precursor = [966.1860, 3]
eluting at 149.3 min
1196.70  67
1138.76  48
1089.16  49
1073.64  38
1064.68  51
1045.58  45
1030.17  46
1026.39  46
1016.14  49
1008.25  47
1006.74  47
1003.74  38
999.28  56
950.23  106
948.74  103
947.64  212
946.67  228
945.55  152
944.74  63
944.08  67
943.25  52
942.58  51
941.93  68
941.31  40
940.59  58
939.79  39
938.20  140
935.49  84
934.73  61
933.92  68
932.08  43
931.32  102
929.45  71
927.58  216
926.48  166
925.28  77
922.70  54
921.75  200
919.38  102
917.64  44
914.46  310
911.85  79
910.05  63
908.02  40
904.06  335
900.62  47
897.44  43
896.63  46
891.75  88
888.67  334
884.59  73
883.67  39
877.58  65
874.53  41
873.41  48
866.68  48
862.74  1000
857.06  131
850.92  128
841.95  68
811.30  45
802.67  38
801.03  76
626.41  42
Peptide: no confident match
Neutral mass: 2895.536 Da

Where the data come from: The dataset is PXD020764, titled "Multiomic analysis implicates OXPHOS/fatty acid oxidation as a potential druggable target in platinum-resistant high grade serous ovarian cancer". The material is from Homo sapiens. The sample: material: cells; health: high grade serous ovarian cancer; extract: acetyl-lysine peptide enrichment (acetylome); multiplexed conditions: cell line pairs (platinum-sensitive and resistant), carboplatin 8 h, 24 h or vehicle, plus bridge channel. For digestion, trypsin was used. Which instrument and fragmentation? Orbitrap Fusion and CID. MS2 resolution: low (0.5 m/z tolerance).